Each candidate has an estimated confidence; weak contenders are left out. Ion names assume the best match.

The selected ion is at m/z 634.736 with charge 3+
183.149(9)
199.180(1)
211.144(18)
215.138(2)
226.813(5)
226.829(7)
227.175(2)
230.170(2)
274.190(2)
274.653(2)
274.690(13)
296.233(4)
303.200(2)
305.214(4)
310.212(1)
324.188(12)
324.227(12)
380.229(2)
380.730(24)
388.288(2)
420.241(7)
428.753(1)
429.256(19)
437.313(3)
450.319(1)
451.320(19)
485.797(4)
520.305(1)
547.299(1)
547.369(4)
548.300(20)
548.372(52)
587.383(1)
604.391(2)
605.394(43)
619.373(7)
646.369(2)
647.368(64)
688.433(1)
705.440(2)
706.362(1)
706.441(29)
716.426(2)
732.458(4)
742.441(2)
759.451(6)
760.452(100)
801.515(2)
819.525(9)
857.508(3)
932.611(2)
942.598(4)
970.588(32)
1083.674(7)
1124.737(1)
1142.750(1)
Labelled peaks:
- 183.149: internal LP-CO
- 199.180: internal LI-CO
- 211.144: internal LP
- 215.138: internal LT
- 227.175: internal LI
- 274.690: y2++
- 303.200: y3++
- 305.214: intact tag
- 310.212: internal VLP
- 324.227: internal LPL
- 420.241: b1+
- 437.313: internal LPLI
- 451.320: y1+
- 520.305: a2+
- 548.300: b2+
- 548.372: y2+
- 587.383: y3-H2O+
- 605.394: y3+
- 619.373: a3+
- 647.368: b3+
- 688.433: y4-H2O+
- 706.441: y4+
- 732.458: a4+
- 742.441: b4-H2O+
- 760.452: b4+
- 801.515: y5-H2O+
- 819.525: y5+
- 857.508: b5+
- 932.611: y6+
- 942.598: a6+
- 970.588: b6+
- 1083.674: b7+
- 1124.737: y8-H2O+
- 1142.750: y8+
Best candidate: [TMTpro]-DQVLPLILTGPK[TMTpro] - 99%
Modified residues: a TMTpro tag on the N-terminus and a TMTpro tag on K12; Calculated mass: 1901.1847 Da; Explained intensity: 82%; Backbone bonds with an ion: 11 of 11; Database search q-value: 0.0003; Residues the ladder does not order: none

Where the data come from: Digestion of the proteins employed trypsin. Recorded on Orbitrap Fusion Lumos.